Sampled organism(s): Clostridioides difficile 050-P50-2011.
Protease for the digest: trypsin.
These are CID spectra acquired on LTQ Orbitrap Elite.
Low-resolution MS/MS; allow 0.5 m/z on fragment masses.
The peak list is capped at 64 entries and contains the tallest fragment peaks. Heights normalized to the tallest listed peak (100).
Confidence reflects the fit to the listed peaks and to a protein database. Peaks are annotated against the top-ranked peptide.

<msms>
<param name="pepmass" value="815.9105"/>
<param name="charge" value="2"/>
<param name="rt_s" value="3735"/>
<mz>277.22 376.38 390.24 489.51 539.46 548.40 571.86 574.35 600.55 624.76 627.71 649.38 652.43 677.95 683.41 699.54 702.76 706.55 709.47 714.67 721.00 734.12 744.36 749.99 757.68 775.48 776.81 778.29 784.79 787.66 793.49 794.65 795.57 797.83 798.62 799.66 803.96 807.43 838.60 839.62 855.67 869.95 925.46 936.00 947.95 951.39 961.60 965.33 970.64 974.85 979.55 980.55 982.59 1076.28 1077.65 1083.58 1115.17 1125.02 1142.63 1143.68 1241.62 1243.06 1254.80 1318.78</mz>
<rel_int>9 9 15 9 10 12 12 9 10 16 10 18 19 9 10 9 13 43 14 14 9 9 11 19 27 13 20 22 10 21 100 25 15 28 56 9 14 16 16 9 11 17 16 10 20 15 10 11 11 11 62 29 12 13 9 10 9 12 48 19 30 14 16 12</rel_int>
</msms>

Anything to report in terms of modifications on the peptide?
No modifications to list.

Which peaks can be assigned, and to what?
m/z 548.40: y5
m/z 649.38: y6 +T
m/z 706.55: y7 +G
m/z 793.49: y8 +S
m/z 979.55: y9 +W
m/z 1142.63: y10 +Y
m/z 571.86: y10++
m/z 1241.62: y11 +V
m/z 677.95: y12++ +I
m/z 277.22: b2 +IY
m/z 390.24: b3 +I
m/z 489.51: b4 +V
m/z 652.43: b5 +Y
m/z 838.60: b6 +W
m/z 925.46: b7 +S
m/z 982.59: b8 +G
m/z 1083.58: b9 +T
m/z 1254.80: b11 +GN
m/z 775.48: y8-H2O
m/z 794.65: y8 isotope
m/z 839.62: b6 isotope
m/z 980.55: y9 isotope
m/z 1143.68: y10 isotope

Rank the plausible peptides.
IYIVYWSGTGNTEK
Estimated probability: 99%

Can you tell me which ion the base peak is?
m/z 793.49 represents y8, namely the last 8 residues (SGTGNTEK), charge 1+.

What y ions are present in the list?
y5, y6, y7, y8, y9, y10, y11 and y12.

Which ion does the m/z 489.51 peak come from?
At m/z 489.51: b4, corresponding to the first 4 residues (IYIV), charge 1+.

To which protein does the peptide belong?
Flavodoxin (KRQ00_000160, A0A9P3WTD9), residues 4 to 17; it is shared, with other genes numbering 2.